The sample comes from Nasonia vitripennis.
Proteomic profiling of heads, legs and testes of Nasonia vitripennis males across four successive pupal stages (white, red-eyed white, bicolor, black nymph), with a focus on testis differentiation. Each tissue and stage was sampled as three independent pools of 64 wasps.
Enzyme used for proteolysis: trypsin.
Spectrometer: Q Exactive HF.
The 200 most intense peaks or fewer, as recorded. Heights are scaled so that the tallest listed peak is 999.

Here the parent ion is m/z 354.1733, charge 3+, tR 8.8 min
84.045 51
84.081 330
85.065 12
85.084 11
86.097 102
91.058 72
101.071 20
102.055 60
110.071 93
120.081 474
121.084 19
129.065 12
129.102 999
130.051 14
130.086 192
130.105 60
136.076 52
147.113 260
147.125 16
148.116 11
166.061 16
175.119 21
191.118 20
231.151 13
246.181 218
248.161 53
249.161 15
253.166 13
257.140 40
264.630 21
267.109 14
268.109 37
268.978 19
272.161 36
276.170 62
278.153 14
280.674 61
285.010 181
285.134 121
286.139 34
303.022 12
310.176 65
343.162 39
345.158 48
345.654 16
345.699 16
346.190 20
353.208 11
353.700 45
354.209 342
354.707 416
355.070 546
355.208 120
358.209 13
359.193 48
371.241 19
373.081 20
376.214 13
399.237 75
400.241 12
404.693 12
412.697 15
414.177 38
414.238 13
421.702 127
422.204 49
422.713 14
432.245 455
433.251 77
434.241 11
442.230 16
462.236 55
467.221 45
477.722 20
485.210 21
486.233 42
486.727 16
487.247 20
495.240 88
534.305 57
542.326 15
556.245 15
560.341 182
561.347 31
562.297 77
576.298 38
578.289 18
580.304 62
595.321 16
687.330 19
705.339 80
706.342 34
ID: AFHEAEQTK - 99%
Modified residues: none
Chemical formula: C46H69N13O16
Error: -0.4 ppm
Intensity explained: 44%
Backbone bonds with an ion: 8 of 8
Organism: Nasonia vitripennis
Precursor neutral mass: 1059.498 Da
Assignments: immonium E-H2O 84.045; immonium K-NH3 84.081; immonium K-NH3 M+1 85.084; immonium Q 101.071; immonium E 102.055; immonium H 110.071; immonium F 120.081; immonium F M+1 121.084; y1-H2O+ 129.102; y1-NH3+ 130.086; y1-H2O+ M+1 130.105; y1+ 147.113; y1+ M+1 148.116; a2+ 191.118; y2+ 248.161; y2+ M+1 249.161; y3-H2O+ 358.209; y3-NH3+ 359.193; y3+ 376.214; y7-H2O++ 412.697; internal-FHE 414.177; y7++ 421.702; y7++ M+1 422.204; b4+ 485.210; y8-H2O++ 486.233; y8-NH3++ 486.727; y4-H2O+ 487.247; y8++ 495.240; b5+ 556.245; y5+ 576.298; y6-H2O+ 687.330; y6+ 705.339; y6+ M+1 706.342